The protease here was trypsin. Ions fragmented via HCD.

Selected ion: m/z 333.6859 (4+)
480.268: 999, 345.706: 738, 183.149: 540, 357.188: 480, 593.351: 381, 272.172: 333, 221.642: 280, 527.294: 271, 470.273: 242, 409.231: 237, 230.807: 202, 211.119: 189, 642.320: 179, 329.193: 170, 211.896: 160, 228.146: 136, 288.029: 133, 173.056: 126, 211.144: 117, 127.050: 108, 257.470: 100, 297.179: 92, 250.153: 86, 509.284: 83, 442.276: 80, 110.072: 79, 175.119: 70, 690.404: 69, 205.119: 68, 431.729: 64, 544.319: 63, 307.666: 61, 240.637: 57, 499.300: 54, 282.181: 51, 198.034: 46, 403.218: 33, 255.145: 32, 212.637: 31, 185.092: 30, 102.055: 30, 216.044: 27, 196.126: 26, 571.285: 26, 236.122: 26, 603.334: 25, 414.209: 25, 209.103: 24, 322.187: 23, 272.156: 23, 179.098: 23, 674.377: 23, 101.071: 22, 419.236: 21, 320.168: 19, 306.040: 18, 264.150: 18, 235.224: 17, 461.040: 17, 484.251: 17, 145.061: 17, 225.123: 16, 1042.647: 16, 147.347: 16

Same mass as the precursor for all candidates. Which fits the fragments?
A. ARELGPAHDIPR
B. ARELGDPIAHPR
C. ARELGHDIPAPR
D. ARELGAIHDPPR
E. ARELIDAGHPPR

The answer is B, ARELGDPIAHPR. Looking at matched b and y ions, we get 10 for A, 20 for B, 10 for C, 11 for D and 7 for E.

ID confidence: 99%
Marked peaks:
m/z 102.06: immonium E
m/z 110.07: immonium H
m/z 145.06: int(GD-CO)
m/z 173.06: int(GD)
m/z 175.12: y1+
m/z 179.10: b3++
m/z 183.15: int(PI-CO)
m/z 205.12: y3++
m/z 209.10: int(AH)
m/z 211.12: b2-NH3+
m/z 211.14: int(PI)
m/z 228.15: b2+
m/z 230.81: y6+++
m/z 240.64: y4++
m/z 255.15: y2-NH3+
m/z 264.15: b5++
m/z 272.17: y2+
m/z 282.18: int(PIA)
m/z 297.18: y5++
m/z 322.19: int(IAH)
m/z 329.19: a3+
m/z 345.71: y6++
m/z 357.19: b3+
m/z 403.22: y7++
m/z 409.23: y3+
m/z 431.73: y8++
m/z 442.28: a4+
m/z 470.27: b4+
m/z 480.27: y4+
m/z 499.30: a5+
m/z 509.28: b5-H2O+
m/z 527.29: b5+
m/z 593.35: y5+
m/z 642.32: b6+
m/z 690.40: y6+